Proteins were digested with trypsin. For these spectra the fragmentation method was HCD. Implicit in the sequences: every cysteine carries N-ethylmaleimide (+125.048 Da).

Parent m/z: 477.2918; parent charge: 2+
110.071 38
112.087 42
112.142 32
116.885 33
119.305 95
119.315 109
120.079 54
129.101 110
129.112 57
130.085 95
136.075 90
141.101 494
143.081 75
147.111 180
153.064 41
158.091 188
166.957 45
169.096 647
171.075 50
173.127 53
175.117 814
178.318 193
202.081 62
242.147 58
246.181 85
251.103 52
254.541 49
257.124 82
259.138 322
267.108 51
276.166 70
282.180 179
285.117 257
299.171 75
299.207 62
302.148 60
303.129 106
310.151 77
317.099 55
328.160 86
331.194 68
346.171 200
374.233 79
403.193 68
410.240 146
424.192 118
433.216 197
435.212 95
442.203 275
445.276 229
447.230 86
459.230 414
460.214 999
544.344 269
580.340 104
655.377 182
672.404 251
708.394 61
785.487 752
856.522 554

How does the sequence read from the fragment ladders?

At charge 2+, a precursor m/z of 477.2918 gives a neutral mass of 952.569 Da.

Reading from the C-terminal end, the y series starts at water plus a proton (19.018):
y1 147.111: +128.093 = K
y2 246.181: +99.070 = V
y3 374.233: +128.052 = Q
y4 445.276: +71.043 = A
y5 544.344: +99.068 = V
y6 672.404: +128.060 = Q
y7 785.487: +113.083 = L/I
y8 856.522: +71.035 = A
MH+ - last y ion: 97.05 = P

b series from the N-terminal end, starting value H+ (1.007):
b2 169.096: +168.089 = perhaps A + P (order unknown)
b3 282.180: +113.084 = L/I
b4 410.240: +128.060 = Q
b6 580.340: +170.100 = perhaps A + V, or G + L/I (order unknown)
b7 708.394: +128.054 = Q
Gap from the last b ion to MH+ - H2O: 227.17 = perhaps K + V (order unknown)

For the matched peptide, PALQVAQVK, the calculated mass is 952.571 Da. The steps do not tell L from I, so the letters chosen there are not shown by the ladders.

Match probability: 99%
Identified fragments: 147.111 = y(1), 246.181 = y(2), 374.233 = y(3), 445.276 = y(4), 544.344 = y(5), 672.404 = y(6), 785.487 = y(7), 856.522 = y(8), 169.096 = b(2), 282.180 = b(3), 410.240 = b(4), 580.340 = b(6), 708.394 = b(7), 129.101 = y(1)-H2O, 130.085 = y(1)-NH3, 655.377 = y(6)-NH3, 141.101 = a(2), 242.147 = internal LQ, 299.171 = internal QVA